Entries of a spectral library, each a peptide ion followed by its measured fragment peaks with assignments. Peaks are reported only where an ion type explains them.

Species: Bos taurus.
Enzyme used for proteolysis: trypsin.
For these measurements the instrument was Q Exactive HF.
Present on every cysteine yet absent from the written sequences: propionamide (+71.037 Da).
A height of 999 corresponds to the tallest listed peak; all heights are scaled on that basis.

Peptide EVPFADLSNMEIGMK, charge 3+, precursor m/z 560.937
120.081 236 imm. F
129.102 205 y(1)-H2O
130.086 124 y(1)-NH3
147.113 279 y(1)
184.071 73 int(SN-H2O)
201.123 999 a(2)
202.082 89 int(SN)
211.108 94 b(2)-H2O
217.134 399 int(PF-CO)
229.118 161 b(2)
245.129 194 int(PF)
278.154 91 y(2)
316.165 157 int(PFA)
334.140 75 int(FAD)
335.175 406 y(3)
431.192 875 int(PFAD)
448.259 407 y(4)
455.226 81 b(4)-H2O
544.276 150 b(5)
577.297 299 y(5)
708.337 247 y(6)
805.361 81 y(7)-NH3
822.384 224 y(7)
909.415 266 y(8)
1022.498 111 y(9)
1208.573 125 y(11)
Estimated confidence: very strong

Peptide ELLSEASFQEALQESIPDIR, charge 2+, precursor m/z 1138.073
175.118 133 y(1)
243.134 177 b(2)
288.203 999 y(2)
500.282 952 y(4)
613.365 143 y(5)
700.401 191 y(6)
829.436 211 y(7)
957.497 218 y(8)
1070.574 198 y(9)
1141.618 165 y(10)
1270.656 236 y(11)
1381.693 99 y(12)-NH3
1398.725 241 y(12)
1545.785 270 y(13)
1632.797 290 y(14)
1703.846 208 y(15)
Estimated confidence: very strong